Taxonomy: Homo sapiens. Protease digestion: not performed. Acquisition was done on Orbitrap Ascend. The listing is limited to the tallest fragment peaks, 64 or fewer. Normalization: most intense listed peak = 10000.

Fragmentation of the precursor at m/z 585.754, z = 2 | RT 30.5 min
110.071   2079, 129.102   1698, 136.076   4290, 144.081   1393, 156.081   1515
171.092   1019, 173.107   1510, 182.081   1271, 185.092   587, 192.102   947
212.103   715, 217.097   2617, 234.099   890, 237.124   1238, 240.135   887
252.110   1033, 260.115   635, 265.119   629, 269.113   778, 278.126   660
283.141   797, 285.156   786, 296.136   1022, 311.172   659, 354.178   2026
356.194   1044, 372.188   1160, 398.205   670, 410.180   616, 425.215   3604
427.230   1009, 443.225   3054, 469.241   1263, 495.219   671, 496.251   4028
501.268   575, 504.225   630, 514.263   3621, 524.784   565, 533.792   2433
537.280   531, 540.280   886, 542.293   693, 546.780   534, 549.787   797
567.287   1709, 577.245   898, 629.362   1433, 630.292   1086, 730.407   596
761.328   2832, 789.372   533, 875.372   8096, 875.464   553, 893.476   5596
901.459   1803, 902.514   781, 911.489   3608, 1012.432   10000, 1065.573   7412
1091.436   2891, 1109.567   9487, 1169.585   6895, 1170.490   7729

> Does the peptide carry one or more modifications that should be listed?
The answer is no.

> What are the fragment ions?
182.081: y1 | 630.292: y4 | 761.328: y5 | 875.372: y6 | 1012.432: y7 | 296.136: b3 | 410.180: b4 | 495.219: b8++ | 278.126: b3-H2O | 577.245: p-NH3++ | 110.071: immonium H | 136.076: immonium Y

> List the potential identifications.
GTHNMYREY - 0.99

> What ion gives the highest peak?
Peak at m/z 1012.432, assigned y7: the last 7 residues (HNMYREY), charge 1+.

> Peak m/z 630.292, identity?
It is y4 at m/z 630.292: the last 4 residues (YREY), charge 1+.

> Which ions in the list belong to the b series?
b3, b4 and b8.